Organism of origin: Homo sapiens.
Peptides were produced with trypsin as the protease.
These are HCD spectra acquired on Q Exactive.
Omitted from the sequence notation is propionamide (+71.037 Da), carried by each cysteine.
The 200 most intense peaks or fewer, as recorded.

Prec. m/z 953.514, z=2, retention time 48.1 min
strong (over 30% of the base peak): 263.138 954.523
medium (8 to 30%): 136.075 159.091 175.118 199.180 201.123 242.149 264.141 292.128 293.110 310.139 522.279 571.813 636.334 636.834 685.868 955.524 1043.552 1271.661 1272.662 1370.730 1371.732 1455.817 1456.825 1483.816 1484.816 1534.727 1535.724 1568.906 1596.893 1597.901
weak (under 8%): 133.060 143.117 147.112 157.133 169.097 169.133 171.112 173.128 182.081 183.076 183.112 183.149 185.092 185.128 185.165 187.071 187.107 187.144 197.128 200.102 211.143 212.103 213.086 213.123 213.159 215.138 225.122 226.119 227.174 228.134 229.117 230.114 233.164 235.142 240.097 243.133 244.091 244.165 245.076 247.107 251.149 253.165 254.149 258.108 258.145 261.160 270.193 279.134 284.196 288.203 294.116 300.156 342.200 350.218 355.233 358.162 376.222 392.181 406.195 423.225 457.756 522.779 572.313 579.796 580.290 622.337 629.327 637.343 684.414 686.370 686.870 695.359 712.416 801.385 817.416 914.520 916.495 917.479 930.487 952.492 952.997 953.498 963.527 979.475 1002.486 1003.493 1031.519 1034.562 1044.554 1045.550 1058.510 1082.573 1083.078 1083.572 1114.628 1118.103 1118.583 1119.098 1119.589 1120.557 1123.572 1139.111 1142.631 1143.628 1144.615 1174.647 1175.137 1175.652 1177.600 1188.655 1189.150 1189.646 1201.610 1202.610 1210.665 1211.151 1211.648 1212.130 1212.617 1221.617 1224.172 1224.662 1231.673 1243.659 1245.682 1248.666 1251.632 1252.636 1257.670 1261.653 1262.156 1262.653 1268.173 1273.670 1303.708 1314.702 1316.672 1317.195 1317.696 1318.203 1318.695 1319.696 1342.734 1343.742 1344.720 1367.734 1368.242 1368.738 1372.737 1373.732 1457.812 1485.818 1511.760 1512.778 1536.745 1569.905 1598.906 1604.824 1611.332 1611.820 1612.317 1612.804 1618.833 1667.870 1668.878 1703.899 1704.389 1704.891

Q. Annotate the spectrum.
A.
imm(Y)	136.075
y1	182.081
b2-NH3	253.165
b2	270.193
y2-H2O	292.128
y2-NH3	293.110
y2-NH3+i	294.116
y2	310.139
internal-EVI	342.200
b3-NH3	350.218
internal-ILQ	355.233
internal-EEV	358.162
y3-NH3	406.195
y3	423.225
b8^2	457.756
b9^2	522.279
b9^2+i	522.779
b10^2	571.813
b10^2+i	572.313
b11^2	636.334
b11^2+i	636.834
b6	684.414
b12^2	685.868
b12^2+i	686.370
b12^2+2i	686.870
b9	1043.552
b9+i	1044.554
b9+2i	1045.550
a10	1114.628
b10	1142.631
b10+i	1143.628
a11	1243.659
b11	1271.661
b11+i	1272.662
b11+2i	1273.670
a12	1342.734
a12+i	1343.742
b12	1370.730
b12+i	1371.732
b12+2i	1372.737
b12+3i	1373.732
a13	1455.817
a13+i	1456.825
b13	1483.816
b13+i	1484.816
b13+2i	1485.818
a14	1568.906
a14+i	1569.905
b14	1596.893
b14+i	1597.901
b14+2i	1598.906
y14-H2O	1618.833

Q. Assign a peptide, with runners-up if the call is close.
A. IRPLGFTEEVEVILQY [fairly high]

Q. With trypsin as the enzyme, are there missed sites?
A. No, none.

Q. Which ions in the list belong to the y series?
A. y1, y2 and y3.

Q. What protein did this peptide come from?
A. Integrin beta-1 (ITGB1, P05556), residues 445 to 460.

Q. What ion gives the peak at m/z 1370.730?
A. At m/z 1370.730 the ion is b12, which denotes the first 12 residues (IRPLGFTEEVEV), charge 1+.